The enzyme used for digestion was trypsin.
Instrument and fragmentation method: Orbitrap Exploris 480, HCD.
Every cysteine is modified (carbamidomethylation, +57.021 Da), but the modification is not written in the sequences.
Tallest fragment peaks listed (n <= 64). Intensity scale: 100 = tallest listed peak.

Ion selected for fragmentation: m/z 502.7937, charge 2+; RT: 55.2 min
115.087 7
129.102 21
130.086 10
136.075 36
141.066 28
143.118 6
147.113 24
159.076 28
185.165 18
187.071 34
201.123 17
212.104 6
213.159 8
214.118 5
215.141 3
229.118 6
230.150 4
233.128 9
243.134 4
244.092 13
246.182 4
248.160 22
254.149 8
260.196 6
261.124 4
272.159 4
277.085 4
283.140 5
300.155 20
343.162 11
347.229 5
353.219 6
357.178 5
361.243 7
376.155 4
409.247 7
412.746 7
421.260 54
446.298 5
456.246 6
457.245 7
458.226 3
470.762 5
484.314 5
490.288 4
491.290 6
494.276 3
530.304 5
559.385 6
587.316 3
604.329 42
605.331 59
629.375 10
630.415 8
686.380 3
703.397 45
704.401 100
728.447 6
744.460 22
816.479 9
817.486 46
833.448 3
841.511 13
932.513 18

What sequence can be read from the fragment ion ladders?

The neutral mass calculated from the precursor m/z 502.7937 and charge 2+ is 1003.573 Da.

y series, read from the C-terminus, beginning at water plus a proton (19.018):
y1 147.113: +128.095 = K
y2 246.182: +99.069 = V
y3 347.229: +101.047 = T
y4 446.298: +99.069 = V
y5 559.385: +113.087 = L/I
y6 630.415: +71.030 = A
y7 744.460: +114.045 = N
y8 841.511: +97.051 = P
MH+ - last y ion: 163.07 = Y

matched_peptide = YPNALVTVK; calculated_mass = 1003.570 Da. The ladders do not distinguish L from I.

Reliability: near certain, 99%
Marked peaks: 129.102: y1-H2O, 130.086: y1-NH3, 136.075: immonium Y, 147.113: y1, 215.141: y4-NH3²⁺, 233.128: a2, 246.182: y2, 261.124: b2, 283.140: int PNA, 347.229: y3, 412.746: y8-NH3²⁺, 421.260: y8²⁺, 446.298: y4, 494.276: precursor-NH3²⁺, 559.385: y5, 630.415: y6, 744.460: y7, 841.511: y8
Probably co-isolated: ADIVNEITK/2 at m/z 501.78, with 187.071: b2, 248.160: y2, 300.155: b3, 361.243: y3, 490.288: y4, 604.329: y5, 703.397: y6, 816.479: y7